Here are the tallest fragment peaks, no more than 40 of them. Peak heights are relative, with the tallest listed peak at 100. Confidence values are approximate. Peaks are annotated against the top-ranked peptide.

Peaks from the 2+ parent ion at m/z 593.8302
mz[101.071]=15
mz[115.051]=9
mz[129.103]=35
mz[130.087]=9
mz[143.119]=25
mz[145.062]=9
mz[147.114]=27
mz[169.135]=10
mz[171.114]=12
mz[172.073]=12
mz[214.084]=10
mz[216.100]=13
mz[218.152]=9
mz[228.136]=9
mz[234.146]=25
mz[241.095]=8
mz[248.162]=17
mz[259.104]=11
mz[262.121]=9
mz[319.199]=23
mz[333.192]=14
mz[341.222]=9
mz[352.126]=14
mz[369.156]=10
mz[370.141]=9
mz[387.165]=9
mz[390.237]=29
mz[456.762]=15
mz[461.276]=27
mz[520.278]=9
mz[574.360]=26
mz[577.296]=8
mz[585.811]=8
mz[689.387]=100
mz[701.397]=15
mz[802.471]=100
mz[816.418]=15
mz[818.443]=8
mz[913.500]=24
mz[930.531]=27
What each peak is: y7 701.397 | y8 +D 816.418 | b2 +LG 171.114 | a2 143.119
Proposed peptides:
  LGSLDGPTVTAR, probability 0.90
Mods: none | Chemical formula: C50H87N15O18 | Calculated mass: 1185.6354 Da | Precursor mass error: +8.8 ppm | Cleavages seen: 3 of 11 | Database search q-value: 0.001 | Order not fixed by the main ion series: L1-G2, S3-L4, G6-R12
Likely co-fragmented peptide: GGGSQLDLAAATK/2 at m/z 594.82, with b2 115.051 | y1 147.114 | b3 172.073 | y2 248.162 | b4 259.104 | y3 319.199 | b5 387.165 | y4 390.237 | y5 461.276 | y6 574.360 | y7 689.387 | y8 802.471 | y9 930.531

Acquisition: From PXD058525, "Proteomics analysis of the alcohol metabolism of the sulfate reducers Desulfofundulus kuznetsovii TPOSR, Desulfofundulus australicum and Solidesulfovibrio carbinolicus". Sample details: material: cells; genotype: wild type; treatment: electron donor: methanol; dose: 20 mM; medium: sulfate basal medium with cobalt and vitamin B12; time: mid-exponential phase. Digestion enzyme: trypsin. Precursors were fragmented using HCD; instrument: Orbitrap Exploris 480.